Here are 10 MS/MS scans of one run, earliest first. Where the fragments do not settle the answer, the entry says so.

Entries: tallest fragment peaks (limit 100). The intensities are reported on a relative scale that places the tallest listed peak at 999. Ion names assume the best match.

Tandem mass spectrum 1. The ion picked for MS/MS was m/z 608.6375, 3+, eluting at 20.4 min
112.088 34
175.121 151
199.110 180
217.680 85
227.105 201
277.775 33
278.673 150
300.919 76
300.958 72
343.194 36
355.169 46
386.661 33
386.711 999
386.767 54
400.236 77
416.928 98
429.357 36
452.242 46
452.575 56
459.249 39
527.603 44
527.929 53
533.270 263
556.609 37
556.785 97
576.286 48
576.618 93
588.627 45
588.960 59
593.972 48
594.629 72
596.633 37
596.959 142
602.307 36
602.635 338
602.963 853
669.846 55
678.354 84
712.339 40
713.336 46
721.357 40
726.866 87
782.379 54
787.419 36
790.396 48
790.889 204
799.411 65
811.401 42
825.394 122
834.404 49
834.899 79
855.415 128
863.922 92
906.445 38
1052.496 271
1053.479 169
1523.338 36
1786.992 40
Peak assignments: R-NH3 immonium (112.088), y1 (175.121), a2 (199.110), b2 (227.105), y4 2+ (278.673), y5 2+ (343.194), b3 (355.169), y6 2+ (386.711), y3 (400.236), y13 3+ (533.270), y9 2+ (556.785), y14 3+ (576.286), y14 3+ M+1 (576.618), parent-H2O 3+ (602.635), parent-NH3 3+ (602.963), y11-NH3 2+ (669.846), y11 2+ (678.354), b6 (712.339), y12-NH3 2+ (726.866), y13-H2O 2+ (790.396), y13-NH3 2+ (790.889), y13 2+ (799.411), b14 2+ (825.394), y14-NH3 2+ (855.415), y14 2+ (863.922), b9 (1052.496)
Candidate: PEQNSRPQN(+0.98)SERPQR (0.98)
Chemical formula: C72H118N28O28
Cleavages seen: 10 of 14

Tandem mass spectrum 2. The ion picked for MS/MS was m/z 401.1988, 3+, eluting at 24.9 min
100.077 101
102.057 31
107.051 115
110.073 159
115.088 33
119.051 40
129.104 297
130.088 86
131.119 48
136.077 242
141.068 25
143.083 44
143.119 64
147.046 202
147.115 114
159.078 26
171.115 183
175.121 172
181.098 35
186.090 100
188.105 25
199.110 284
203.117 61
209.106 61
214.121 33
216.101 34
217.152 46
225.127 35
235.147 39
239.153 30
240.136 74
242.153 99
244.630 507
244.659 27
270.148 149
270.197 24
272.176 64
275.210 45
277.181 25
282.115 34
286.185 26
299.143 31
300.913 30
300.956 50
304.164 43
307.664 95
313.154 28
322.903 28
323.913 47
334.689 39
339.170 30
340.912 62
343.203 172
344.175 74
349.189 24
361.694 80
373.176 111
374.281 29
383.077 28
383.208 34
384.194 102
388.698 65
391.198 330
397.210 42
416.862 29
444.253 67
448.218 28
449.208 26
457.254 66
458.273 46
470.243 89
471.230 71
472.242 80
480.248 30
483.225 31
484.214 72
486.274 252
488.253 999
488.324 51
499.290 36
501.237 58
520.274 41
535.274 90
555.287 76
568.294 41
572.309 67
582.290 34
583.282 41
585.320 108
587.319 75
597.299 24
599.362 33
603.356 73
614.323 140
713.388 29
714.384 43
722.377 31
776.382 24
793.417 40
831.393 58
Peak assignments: nothing assigned
Candidate: no reliable match

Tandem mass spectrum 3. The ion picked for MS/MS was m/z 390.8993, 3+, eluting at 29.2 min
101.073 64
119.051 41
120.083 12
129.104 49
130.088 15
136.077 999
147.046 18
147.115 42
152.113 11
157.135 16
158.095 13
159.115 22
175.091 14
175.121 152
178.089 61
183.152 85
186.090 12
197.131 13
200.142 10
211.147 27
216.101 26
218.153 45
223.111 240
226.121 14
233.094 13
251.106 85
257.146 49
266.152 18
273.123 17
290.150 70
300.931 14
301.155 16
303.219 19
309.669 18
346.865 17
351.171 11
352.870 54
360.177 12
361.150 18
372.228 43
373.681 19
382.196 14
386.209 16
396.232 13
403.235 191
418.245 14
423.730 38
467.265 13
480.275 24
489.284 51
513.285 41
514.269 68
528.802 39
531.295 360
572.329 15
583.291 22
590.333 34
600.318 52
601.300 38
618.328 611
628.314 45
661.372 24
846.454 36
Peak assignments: y1-NH3 (158.095), y1 (175.121), a2 (183.152), b2 (211.147), y2-NH3 (273.123), y2 (290.150), y10 3+ (352.870), y8 2+ (423.730), y9 2+ (480.275), b10-H2O 2+ (489.284), y10 2+ (528.802), y8 (846.454)
Candidate: LPLSANGKVDR selected as M+1 (0.75)

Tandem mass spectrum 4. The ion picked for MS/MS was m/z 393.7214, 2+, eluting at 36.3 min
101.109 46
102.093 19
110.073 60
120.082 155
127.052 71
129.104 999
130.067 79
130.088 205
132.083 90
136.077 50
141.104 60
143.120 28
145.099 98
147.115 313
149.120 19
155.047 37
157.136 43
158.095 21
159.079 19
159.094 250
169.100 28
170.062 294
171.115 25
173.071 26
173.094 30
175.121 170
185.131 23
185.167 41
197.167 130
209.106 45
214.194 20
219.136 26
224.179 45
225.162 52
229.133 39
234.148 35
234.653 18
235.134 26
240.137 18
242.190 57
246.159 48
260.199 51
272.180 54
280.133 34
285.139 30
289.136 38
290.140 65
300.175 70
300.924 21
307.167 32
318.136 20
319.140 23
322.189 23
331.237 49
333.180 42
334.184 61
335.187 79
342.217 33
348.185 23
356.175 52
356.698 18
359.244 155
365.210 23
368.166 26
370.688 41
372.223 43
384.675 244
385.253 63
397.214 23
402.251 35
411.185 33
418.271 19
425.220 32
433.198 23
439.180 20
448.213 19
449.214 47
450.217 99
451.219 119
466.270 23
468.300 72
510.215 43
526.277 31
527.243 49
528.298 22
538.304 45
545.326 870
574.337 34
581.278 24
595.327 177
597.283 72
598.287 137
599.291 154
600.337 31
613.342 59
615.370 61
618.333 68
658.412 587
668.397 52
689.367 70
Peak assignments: K immonium (101.109), H immonium (110.073), F immonium (120.082), y1-H2O (129.104), y1-NH3 (130.088), y1 (147.115), b2-NH3 (155.047), y4 2+ (234.653), y2-H2O (242.190), y2 (260.199), b3 (319.140), y3 (331.237), y6-NH3 2+ (356.698), y6 2+ (365.210), b4-NH3 (439.180), y4 (468.300), b5-NH3 (510.215), b5 (527.243), y5 (615.370)
Candidate: GNFHALK (0.90)
Chemical formula: C36H55N11O9
Cleavages seen: 6 of 6

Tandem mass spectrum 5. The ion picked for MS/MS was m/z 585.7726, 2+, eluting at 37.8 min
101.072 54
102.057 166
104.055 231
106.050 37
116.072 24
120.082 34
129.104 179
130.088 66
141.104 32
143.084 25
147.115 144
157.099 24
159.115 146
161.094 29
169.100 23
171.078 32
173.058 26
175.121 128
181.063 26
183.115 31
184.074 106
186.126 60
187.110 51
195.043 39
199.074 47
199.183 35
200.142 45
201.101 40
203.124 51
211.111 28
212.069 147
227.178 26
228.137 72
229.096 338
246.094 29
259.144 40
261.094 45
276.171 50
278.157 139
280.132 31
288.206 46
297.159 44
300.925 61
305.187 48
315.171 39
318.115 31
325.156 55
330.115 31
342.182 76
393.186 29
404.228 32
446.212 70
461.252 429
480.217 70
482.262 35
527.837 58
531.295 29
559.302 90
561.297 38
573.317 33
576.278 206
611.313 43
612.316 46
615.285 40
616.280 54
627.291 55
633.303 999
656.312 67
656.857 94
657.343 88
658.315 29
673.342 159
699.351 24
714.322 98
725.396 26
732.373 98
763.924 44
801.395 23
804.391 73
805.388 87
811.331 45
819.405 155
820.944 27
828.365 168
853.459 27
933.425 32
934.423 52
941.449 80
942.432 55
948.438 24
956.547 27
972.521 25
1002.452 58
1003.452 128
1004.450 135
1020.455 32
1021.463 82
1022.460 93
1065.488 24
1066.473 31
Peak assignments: M immonium (104.055), F immonium (120.082), y1-H2O (129.104), y1-NH3 (130.088), y1 (147.115), a2 (201.101), b2-NH3 (212.069), b2 (229.096), y2 (278.157), int(INS-H2O) (297.159), int(INS) (315.171), b3-NH3 (325.156), b3 (342.182), y3 (393.186), y4 (480.217), y5 (627.291), y6 (714.322), y7 (828.365), y8 (941.449)
Candidate: NNINSFSDMK selected as M+1 (0.99)
Chemical formula: C48H76N14O18S
Cleavages seen: 8 of 9

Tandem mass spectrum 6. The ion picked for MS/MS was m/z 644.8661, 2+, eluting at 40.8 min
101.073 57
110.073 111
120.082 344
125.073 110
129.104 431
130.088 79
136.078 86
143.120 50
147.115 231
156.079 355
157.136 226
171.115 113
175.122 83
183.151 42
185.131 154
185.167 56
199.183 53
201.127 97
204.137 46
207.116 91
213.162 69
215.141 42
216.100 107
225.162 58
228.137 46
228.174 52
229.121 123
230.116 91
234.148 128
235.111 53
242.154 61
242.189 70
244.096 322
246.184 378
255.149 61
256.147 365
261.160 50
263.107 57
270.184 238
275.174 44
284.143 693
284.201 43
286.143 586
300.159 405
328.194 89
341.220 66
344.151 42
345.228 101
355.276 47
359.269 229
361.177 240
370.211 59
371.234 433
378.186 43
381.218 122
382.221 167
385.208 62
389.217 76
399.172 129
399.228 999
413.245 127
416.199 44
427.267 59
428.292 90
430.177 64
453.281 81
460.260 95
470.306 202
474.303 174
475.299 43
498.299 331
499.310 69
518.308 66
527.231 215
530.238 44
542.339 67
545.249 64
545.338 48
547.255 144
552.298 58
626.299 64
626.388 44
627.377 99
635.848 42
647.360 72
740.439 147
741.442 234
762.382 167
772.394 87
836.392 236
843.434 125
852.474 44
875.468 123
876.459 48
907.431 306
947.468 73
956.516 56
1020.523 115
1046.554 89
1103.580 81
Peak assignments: y1-H2O (129.104), y1-NH3 (130.088), y1 (147.115), a2 (157.136), b2 (185.131), b3 (300.159), b4 (413.245), y5 (518.308), y10 2+ (552.298), parent-NH3 2+ (635.848), y6 (647.360), y7 (762.382), y8 (875.468), y10 (1103.580)
Candidate: AIDLIDEAGSRK selected as M+1 (0.60)

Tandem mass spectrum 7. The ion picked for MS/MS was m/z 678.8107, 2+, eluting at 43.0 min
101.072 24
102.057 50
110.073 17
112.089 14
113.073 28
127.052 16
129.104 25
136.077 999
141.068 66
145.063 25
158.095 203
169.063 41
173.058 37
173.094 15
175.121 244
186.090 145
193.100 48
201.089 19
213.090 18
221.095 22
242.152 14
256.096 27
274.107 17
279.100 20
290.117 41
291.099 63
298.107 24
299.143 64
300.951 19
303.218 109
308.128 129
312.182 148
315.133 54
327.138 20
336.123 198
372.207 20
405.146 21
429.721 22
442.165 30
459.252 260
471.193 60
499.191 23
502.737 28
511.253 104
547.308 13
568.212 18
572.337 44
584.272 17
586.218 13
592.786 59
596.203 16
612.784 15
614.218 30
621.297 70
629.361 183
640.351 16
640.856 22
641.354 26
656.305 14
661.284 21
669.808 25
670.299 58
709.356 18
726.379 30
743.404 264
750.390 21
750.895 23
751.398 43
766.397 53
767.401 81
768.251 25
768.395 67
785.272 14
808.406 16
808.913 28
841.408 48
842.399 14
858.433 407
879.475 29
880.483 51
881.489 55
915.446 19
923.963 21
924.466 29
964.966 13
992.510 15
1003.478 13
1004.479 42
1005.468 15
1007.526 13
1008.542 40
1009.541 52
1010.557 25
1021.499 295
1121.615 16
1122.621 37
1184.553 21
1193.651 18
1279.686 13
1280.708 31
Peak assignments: H immonium (110.073), R-NH3 immonium (112.089), Y immonium (136.077), a2 (145.063), y1-NH3 (158.095), b2 (173.058), y1 (175.121), int(GY-CO) (193.100), int(GY) (221.095), int(YD) (279.100), int(YY-CO) (299.143), a3 (308.128), y2 (312.182), int(YY) (327.138), b3 (336.123), y6 2+ (372.207), y7 2+ (429.721), int(YYD) (442.165), y3 (459.252), a4 (471.193), b4 (499.191), y8-NH3 2+ (502.737), y8 2+ (511.253), y4 (572.337), y9-NH3 2+ (584.272), a5 (586.218), y9 2+ (592.786), b5-H2O (596.203), y10-NH3 2+ (612.784), b5 (614.218), y10 2+ (621.297), y5 (629.361), parent-H2O 2+ (669.808), parent-NH3 2+ (670.299), y6-NH3 (726.379), y6 (743.404), b7-NH3 (768.251), y7-NH3 (841.408), y7 (858.433), y8-H2O (1003.478), y8-NH3 (1004.479), y8 (1021.499), y9 (1184.553)
Candidate: N(+0.98)GYYDNGIFHR (0.99)
Chemical formula: C61H81N17O19
Cleavages seen: 10 of 10

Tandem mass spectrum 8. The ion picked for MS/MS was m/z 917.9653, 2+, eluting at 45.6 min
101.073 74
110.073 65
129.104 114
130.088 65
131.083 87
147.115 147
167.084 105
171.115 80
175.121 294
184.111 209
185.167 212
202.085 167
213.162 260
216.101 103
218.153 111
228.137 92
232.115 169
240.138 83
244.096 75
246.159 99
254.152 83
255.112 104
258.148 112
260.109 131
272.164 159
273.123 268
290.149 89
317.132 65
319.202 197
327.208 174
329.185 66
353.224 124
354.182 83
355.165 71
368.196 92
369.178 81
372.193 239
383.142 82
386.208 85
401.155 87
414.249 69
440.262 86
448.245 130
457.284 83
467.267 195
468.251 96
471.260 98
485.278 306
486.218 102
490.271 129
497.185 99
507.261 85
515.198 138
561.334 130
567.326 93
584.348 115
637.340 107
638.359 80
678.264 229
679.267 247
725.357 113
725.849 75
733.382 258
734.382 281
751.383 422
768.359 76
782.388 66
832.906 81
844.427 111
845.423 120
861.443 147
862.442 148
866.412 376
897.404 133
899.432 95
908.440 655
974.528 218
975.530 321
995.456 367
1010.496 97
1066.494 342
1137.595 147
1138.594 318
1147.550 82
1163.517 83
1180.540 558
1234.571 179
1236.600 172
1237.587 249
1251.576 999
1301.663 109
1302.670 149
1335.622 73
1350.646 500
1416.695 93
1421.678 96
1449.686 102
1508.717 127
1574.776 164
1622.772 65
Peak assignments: y1 (175.121), a2 (185.167), b2 (213.162), int(SAV-H2O) (240.138), int(SAV) (258.148), y2-NH3 (273.123), y2 (290.149), b3 (327.208), int(SAVA) (329.185), int(NSAV) (372.193), y3-NH3 (386.208), a5 (457.284), b5-H2O (467.267), b5-NH3 (468.251), b5 (485.278), y4 (490.271), b6-NH3 (567.326), b6 (584.348), y5 (637.340), b7-NH3 (638.359), y6 (751.383), y7 (866.412), y8 (995.456), y9 (1066.494), y10-NH3 (1163.517), y10 (1180.540), y11 (1251.576), y12 (1350.646), y13 (1421.678), y14 (1508.717), y15 (1622.772)
Candidate: VLNSAVANAEN(+0.98)NFSLDR (0.98)
Chemical formula: C77H123N23O29
Cleavages seen: 14 of 16

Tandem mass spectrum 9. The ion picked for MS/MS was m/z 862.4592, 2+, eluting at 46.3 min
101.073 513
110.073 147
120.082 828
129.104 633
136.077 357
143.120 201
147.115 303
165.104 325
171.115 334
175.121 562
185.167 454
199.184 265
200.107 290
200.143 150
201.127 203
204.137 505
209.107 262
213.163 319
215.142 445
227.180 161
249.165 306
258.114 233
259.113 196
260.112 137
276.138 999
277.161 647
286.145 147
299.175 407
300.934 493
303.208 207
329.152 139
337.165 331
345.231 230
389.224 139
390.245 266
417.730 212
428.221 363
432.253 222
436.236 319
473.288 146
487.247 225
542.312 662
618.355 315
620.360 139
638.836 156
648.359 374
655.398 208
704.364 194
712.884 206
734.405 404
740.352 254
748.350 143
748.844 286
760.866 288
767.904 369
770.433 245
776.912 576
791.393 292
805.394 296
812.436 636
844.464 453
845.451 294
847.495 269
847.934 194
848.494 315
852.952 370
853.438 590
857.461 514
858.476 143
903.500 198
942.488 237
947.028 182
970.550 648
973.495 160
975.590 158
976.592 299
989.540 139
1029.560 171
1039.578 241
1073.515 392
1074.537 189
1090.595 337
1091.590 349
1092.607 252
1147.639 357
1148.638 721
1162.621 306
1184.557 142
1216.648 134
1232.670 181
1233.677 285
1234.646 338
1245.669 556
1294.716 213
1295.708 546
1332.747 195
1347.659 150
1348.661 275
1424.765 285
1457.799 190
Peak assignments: Q immonium (101.073), F immonium (120.082), a2 (143.120), b2 (171.115), y1 (175.121), b3 (299.175), y3 (345.231), b4 (428.221), y4 (473.288), y5 (620.360), y6 (734.405), y13-NH3 2+ (767.904), y7 (847.495), y7 M+1 (848.494), parent-NH3 2+ (852.952), y8 (975.590), y8 M+1 (976.592), y10 (1147.639), y10 M+1 (1148.638), y11 (1294.716), y11 M+1 (1295.708)
Candidate: VAQEFGDKINFQGIR selected as M+2 (0.75) / VAQEFGDKIN(+0.98)FQGIR selected as M+1 (0.10)

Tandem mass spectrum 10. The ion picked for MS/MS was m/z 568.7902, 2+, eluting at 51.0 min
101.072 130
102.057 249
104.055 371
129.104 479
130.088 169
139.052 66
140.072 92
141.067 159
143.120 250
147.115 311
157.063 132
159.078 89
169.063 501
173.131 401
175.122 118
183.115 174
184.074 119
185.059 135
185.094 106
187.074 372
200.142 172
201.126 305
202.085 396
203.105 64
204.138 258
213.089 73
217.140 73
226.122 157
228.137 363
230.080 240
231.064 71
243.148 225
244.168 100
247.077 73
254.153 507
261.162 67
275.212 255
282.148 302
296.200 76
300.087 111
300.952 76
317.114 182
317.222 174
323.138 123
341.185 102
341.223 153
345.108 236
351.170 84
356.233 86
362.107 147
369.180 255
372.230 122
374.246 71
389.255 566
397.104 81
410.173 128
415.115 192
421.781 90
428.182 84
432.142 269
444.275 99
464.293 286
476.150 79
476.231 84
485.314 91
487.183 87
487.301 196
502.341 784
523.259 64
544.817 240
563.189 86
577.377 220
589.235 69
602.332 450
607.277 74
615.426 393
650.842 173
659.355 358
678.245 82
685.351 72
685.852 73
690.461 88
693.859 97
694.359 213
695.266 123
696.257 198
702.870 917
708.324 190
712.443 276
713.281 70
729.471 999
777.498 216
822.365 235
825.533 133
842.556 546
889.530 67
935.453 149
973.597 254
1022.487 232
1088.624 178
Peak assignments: M immonium (104.055), a2 (173.131), y1 (175.122), b2-H2O (183.115), b2 (201.126), b3-H2O (296.200), y3 (476.231), y4 (607.277), y5 (708.324), y6 (822.365), y7 (935.453), y8 (1022.487)
Candidate: ISLNTMWDR selected as M+1 (0.90)
Chemical formula: C49H78N14O15S
Cleavages seen: 7 of 8

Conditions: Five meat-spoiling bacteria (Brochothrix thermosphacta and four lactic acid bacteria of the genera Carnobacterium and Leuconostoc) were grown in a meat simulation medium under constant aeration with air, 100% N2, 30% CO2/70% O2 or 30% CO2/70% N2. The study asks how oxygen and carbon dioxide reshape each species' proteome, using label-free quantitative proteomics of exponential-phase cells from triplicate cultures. Sample details: material: bacterial cells; medium: meat simulation medium; time: exponential growth phase. Proteins were subjected to digestion with trypsin. Note that the data were acquired on Q Exactive HF-X with HCD fragmentation.